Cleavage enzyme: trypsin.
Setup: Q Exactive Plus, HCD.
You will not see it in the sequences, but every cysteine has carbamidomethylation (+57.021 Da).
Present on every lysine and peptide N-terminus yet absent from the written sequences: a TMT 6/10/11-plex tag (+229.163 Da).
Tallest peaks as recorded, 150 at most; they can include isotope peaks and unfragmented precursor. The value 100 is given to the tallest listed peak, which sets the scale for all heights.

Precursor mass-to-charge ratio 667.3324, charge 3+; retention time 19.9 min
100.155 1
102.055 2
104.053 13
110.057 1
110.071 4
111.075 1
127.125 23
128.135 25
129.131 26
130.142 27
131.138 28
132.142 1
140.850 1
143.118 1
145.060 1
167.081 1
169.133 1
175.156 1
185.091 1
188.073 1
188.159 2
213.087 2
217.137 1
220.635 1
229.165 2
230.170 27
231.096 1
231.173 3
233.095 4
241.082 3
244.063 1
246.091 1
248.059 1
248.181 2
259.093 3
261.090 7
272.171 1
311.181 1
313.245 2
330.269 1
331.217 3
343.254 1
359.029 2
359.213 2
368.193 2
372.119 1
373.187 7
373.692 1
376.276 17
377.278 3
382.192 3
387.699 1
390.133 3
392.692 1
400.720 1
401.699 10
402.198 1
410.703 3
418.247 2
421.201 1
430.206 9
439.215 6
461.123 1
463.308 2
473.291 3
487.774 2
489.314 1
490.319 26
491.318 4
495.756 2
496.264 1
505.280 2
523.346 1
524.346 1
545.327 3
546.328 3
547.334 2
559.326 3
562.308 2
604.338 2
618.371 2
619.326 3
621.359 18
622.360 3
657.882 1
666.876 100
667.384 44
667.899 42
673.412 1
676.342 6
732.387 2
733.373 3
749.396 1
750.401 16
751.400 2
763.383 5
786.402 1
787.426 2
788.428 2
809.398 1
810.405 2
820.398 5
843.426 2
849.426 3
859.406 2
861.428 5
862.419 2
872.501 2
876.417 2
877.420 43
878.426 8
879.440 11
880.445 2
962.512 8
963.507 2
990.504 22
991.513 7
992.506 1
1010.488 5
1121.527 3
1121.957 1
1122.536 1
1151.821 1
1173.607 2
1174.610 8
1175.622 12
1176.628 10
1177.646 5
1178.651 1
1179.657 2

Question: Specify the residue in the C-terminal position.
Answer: Lysine, symbol K.

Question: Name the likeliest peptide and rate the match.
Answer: TSSGGGSGGLMEEMNK, high

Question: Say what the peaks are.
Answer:
m/z 102.055: immonium E
m/z 104.053: immonium M
m/z 127.125: reporter
m/z 128.135: reporter
m/z 129.131: reporter
m/z 130.142: reporter
m/z 131.138: reporter
m/z 132.142: reporter+i
m/z 145.060: int(SG)
m/z 230.170: whole tag
m/z 231.096: int(EE-CO)
m/z 231.173: whole tag+i
m/z 233.095: int(ME-CO)
m/z 241.082: int(EE-H2O)
m/z 246.091: int(MN)
m/z 259.093: int(EE)
m/z 261.090: int(ME)
m/z 311.181: y3²⁺
m/z 331.217: b1
m/z 372.119: int(MEE-H2O)
m/z 376.276: y1
m/z 377.278: y1+i
m/z 390.133: int(MEE)
m/z 418.247: b2
m/z 473.291: y2-NH3
m/z 490.319: y2
m/z 491.318: y2+i
m/z 505.280: b3
m/z 562.308: b4
m/z 604.338: y3-NH3
m/z 619.326: b5
m/z 621.359: y3
m/z 622.360: y3+i
m/z 676.342: b6
m/z 732.387: y4-H2O
m/z 733.373: y4-NH3
m/z 750.401: y4
m/z 751.400: y4+i
m/z 763.383: b7
m/z 820.398: b8
m/z 849.426: a9
m/z 859.406: b9-H2O
m/z 861.428: y5-H2O
m/z 862.419: y5-NH3
m/z 877.420: b9
m/z 878.426: b9+i
m/z 879.440: y5
m/z 880.445: y5+i
m/z 962.512: a10
m/z 963.507: a10+i
m/z 990.504: b10
m/z 991.513: b10+i
m/z 1010.488: y6
m/z 1121.527: b11
m/z 1122.536: b11+i

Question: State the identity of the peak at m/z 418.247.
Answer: Identity of m/z 418.247: b2 - the first 2 residues (TS), charge 1+.

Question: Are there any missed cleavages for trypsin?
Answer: None.

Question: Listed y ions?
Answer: y1, y2, y3, y4, y5 and y6.

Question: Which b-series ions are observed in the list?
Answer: b1, b2, b3, b4, b5, b6, b7, b8, b9, b10 and b11.